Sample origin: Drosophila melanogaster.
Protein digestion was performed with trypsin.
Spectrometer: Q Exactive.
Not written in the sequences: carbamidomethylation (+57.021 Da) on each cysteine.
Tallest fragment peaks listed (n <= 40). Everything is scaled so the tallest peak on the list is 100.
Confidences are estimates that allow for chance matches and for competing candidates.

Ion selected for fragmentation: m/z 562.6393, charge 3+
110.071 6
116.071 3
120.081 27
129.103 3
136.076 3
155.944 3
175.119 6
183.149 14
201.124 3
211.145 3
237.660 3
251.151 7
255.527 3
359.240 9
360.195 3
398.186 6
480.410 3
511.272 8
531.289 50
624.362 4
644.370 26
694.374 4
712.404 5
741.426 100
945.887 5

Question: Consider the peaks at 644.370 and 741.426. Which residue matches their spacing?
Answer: Difference 97.056, in line with proline (P) (residue mass 97.053).

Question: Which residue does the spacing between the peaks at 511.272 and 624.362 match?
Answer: The distance between the peaks is 113.090, which fits the residue mass of leucine or isoleucine (L/I), 113.084.

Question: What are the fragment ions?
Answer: 175.12 y(1), 359.24 y(3), 531.29 y(5), 644.37 y(6), 741.43 y(7), 251.15 b(2), 398.19 b(3), 511.27 b(4), 624.36 b(5), 183.15 internal-PI-CO, 201.12 internal-LS, 211.15 internal-PI, 110.07 immonium H, 120.08 immonium F

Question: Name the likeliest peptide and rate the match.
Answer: LHM(+15.99)ILSFSPIGDALR
ID confidence: confident